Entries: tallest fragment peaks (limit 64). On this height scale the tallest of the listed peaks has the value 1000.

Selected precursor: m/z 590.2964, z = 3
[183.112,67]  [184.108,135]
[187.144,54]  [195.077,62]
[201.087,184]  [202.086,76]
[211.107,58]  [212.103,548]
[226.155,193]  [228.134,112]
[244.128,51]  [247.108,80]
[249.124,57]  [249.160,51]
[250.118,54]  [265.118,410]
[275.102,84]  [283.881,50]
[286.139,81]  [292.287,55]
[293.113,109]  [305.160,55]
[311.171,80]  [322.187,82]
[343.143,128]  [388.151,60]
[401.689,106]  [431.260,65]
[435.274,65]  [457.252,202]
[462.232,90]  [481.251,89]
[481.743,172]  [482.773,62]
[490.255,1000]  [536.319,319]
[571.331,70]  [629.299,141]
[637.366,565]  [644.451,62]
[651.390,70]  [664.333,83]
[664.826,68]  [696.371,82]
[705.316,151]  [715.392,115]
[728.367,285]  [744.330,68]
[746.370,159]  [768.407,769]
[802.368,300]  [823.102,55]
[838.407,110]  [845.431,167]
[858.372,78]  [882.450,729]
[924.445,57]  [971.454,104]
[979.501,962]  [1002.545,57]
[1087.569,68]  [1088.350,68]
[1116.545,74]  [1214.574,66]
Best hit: YEEFLNKVEADANVK
Est. probability: 0.90
Theoretical neutral mass: 1767.8679 Da
Matched intensity: 10%
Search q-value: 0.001
Source protein: Heterodisulfide reductase, subunit A (hdrA-1, Q8KE26)
Position in protein: 296-310
Protein's organism: Chlorobaculum tepidum
Identified fragments:
[183.112,67][unknown]  [184.108,135][unknown]
[187.144,54][unknown]  [195.077,62][unknown]
[201.087,184][unknown]  [202.086,76][unknown]
[211.107,58][unknown]  [212.103,548][unknown]
[226.155,193][unknown]  [228.134,112][unknown]
[244.128,51][unknown]  [247.108,80][unknown]
[249.124,57][unknown]  [249.160,51][unknown]
[250.118,54][unknown]  [265.118,410][a2]
[275.102,84][b2-H2O]  [283.881,50][unknown]
[286.139,81][unknown]  [292.287,55][unknown]
[293.113,109][b2]  [305.160,55][unknown]
[311.171,80][unknown]  [322.187,82][unknown]
[343.143,128][unknown]  [388.151,60][unknown]
[401.689,106][unknown]  [431.260,65][y4]
[435.274,65][unknown]  [457.252,202][unknown]
[462.232,90][unknown]  [481.251,89][unknown]
[481.743,172][unknown]  [482.773,62][unknown]
[490.255,1000][unknown]  [536.319,319][unknown]
[571.331,70][unknown]  [629.299,141][unknown]
[637.366,565][unknown]  [644.451,62][unknown]
[651.390,70][unknown]  [664.333,83][unknown]
[664.826,68][unknown]  [696.371,82][unknown]
[705.316,151][unknown]  [715.392,115][unknown]
[728.367,285][unknown]  [744.330,68][unknown]
[746.370,159][y7]  [768.407,769][unknown]
[802.368,300][unknown]  [823.102,55][unknown]
[838.407,110][unknown]  [845.431,167][y8]
[858.372,78][unknown]  [882.450,729][unknown]
[924.445,57][b7]  [971.454,104][unknown]
[979.501,962][unknown]  [1002.545,57][unknown]
[1087.569,68][y10]  [1088.350,68][unknown]
[1116.545,74][unknown]  [1214.574,66][unknown]
Probably co-isolated: AEPNMTTIFR/2 at m/z 590.30, with 201.087 = b2, 322.187 = y2, 435.274 = y3, 536.319 = y4, 637.366 = y5, 768.407 = y6, 882.450 = y7, 979.501 = y8

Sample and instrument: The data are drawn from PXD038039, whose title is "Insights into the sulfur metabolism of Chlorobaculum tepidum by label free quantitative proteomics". The biological material was derived from Chlorobaculum tepidum TLS. The sample: material: whole cell lysate; time: 40 hours post incubation. Proteolysis: trypsin. How were the ions fragmented? By HCD.